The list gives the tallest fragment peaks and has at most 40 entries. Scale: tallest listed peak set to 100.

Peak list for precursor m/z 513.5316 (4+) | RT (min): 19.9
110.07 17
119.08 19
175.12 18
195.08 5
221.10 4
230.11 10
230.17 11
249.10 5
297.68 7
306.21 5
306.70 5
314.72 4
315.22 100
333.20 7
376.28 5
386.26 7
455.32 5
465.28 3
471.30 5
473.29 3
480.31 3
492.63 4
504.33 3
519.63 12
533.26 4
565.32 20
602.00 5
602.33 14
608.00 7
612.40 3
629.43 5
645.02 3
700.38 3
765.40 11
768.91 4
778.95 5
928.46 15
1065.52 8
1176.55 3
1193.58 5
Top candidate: TQQHYYEK(tmt)DPK(tmt)R
Reliability: 0.99
Calculated monoisotopic mass: 2050.1002 Da
Share of listed intensity explained: 65%
Precursor neutral mass: 2050.097 Da
Order not fixed by the main ion series: T1-Q2, Y6-D9, P10-K11
Peak identities: 175.12 [y1] | 629.43 [y3] | 315.22 [y3²⁺] | 465.28 [y7³⁺] | 778.95 [y8²⁺] | 519.63 [y8³⁺] | 565.32 [y9³⁺] | 608.00 [y10³⁺] | 230.11 [b2] | 612.40 [y3-NH3] | 306.70 [y3-NH3²⁺] | 455.32 [int. PK(tmt)] | 473.29 [int. K(tmt)D] | 602.33 [int. EK(tmt)D] | 765.40 [int. YEK(tmt)D] | 110.07 [imm. H] | 230.17 [cleaved tag]

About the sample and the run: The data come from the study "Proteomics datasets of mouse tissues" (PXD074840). Species: Mus musculus. Conditions of this sample: strain: C57BL/6N; sex: male and female mixed in TMT set. The sample was digested using trypsin. Fragmentation: HCD; instrument: Orbitrap Exploris 240.